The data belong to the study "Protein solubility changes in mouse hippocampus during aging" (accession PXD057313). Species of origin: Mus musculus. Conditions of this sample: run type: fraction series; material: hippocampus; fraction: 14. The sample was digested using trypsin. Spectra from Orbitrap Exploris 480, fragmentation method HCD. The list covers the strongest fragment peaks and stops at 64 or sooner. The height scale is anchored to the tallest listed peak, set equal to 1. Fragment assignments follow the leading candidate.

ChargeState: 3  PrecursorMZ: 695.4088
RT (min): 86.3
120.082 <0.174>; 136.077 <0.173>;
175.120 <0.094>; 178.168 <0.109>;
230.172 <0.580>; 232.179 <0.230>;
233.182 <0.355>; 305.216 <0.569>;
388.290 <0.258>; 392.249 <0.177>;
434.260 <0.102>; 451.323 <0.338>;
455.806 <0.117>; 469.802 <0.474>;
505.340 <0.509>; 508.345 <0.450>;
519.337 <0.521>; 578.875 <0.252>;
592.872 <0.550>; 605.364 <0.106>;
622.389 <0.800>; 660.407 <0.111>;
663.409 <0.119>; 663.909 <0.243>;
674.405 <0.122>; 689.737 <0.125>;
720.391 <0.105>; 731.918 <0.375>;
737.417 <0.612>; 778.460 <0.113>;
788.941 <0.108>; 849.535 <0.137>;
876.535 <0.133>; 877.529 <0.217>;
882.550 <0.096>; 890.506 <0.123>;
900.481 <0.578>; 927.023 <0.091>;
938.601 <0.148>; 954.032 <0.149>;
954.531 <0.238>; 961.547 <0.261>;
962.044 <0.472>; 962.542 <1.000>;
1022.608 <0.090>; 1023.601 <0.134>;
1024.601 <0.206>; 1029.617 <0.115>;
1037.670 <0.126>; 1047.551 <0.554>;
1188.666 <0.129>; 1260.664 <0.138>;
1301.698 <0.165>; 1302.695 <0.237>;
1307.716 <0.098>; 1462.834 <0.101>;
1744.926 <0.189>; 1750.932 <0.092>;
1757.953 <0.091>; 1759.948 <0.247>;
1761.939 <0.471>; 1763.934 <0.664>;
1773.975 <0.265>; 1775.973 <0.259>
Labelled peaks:
451.323 → y1
508.345 → y2
622.389 → y3
737.417 → y4
900.481 → y5
1047.551 → y6
1260.664 → y8
392.249 → b1
938.601 → b3
469.802 → b3 2+
1037.670 → b4
519.337 → b4 2+
592.872 → b5 2+
674.405 → b6 2+
1462.834 → b7
731.918 → b7 2+
788.941 → b8 2+
605.364 → y3-NH3
720.391 → y4-NH3
689.737 → p-NH3 3+
120.082 → imm. F
136.077 → imm. Y
305.216 → intact tag
Proposed sequence: (tmtpro)-SK(tmtpro)NVFYDNGK(tmtpro) - very high, 99%
Chemical formula: C76[13C]21H153N17[15N]6O26
Intensity explained: 44%